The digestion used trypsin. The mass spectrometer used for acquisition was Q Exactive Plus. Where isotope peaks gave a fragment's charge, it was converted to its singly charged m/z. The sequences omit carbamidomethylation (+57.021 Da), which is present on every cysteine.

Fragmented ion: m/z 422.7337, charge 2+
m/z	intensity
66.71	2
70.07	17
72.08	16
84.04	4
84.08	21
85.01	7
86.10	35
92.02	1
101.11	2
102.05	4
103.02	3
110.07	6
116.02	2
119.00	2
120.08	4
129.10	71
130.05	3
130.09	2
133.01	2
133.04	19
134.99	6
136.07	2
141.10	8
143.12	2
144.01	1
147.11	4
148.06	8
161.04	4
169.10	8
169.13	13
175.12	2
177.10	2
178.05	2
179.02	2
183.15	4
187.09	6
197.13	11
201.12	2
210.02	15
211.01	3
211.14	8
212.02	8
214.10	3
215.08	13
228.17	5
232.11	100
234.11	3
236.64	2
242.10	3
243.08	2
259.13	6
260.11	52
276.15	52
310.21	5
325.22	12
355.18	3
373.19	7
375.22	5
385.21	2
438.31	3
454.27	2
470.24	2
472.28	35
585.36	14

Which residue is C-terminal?
That is glutamate (E).

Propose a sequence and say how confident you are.
CVIPVKE
Confidence: almost certain, 98%

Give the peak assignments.
- imm(P), 70.07
- imm(V), 72.08
- imm(E-H2O), 84.04
- imm(K-NH3), 84.08
- imm(L/I), 86.10
- imm(K), 101.11
- imm(E), 102.05
- y1-H2O, 130.05
- a1, 133.04
- y1, 148.06
- int PV-CO, 169.13
- int IP-CO, 183.15
- int PV, 197.13
- int IP, 211.14
- int VK, 228.17
- a2, 232.11
- y4++, 236.64
- b2-H2O, 242.10
- y2-NH3, 259.13
- b2, 260.11
- y2, 276.15
- int VIP, 310.21
- int PVK, 325.22
- b3-H2O, 355.18
- b3, 373.19
- y3, 375.22
- int IPVK, 438.31
- y4-H2O, 454.27
- b4, 470.24
- y4, 472.28
- y5, 585.36

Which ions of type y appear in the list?
y1, y2, y3, y4 and y5.